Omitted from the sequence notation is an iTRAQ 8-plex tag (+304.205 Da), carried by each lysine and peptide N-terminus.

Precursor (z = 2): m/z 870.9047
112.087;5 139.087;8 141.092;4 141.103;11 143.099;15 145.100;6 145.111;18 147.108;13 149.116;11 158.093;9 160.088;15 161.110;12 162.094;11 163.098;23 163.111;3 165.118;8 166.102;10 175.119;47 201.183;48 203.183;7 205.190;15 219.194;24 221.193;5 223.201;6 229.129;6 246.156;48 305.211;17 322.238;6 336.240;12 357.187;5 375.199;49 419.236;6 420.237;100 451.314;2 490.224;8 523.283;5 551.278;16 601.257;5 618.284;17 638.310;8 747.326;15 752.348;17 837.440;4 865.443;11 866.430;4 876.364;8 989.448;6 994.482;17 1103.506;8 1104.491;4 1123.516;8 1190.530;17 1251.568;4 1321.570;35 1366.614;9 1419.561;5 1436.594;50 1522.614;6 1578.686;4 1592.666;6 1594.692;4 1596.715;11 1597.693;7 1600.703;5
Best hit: DMSNLEEQDEAR, confident
Modifications: only the fixed ones | Monoisotopic mass: 1739.7939 Da | Mass error: +0.5 ppm | Cleavages seen: 11 of 11 | Residues whose order the peaks leave open: none
What each peak is: 112.09 [Imm-R-NH3], 158.09 [y1-NH3], 175.12 [y1], 229.13 [y2-NH3], 246.16 [y2], 305.21 [cleaved tag], 357.19 [y3-H2O], 375.20 [y3], 420.24 [b1], 490.22 [y4], 523.28 [a2], 551.28 [b2], 601.26 [y5-NH3], 618.28 [y5], 638.31 [b3], 747.33 [y6], 752.35 [b4], 837.44 [a5], 865.44 [b5], 876.36 [y7], 989.45 [y8], 994.48 [b6], 1103.51 [y9], 1123.52 [b7], 1190.53 [y10], 1251.57 [b8], 1321.57 [y11], 1366.61 [b9]

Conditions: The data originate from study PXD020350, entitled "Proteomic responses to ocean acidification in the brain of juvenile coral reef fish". Material from Acanthochromis polyacanthus was analysed. The sample: material: whole brain; time: juvenile, 5 weeks old; extract: protein, tryptic peptides, SCX fractionated; mixed channels: control and elevated CO2 (short-term, long-term, inter-generational) for sensitive and tolerant parental phenotypes. enzyme=trypsin. Instrument = Q Exactive HF.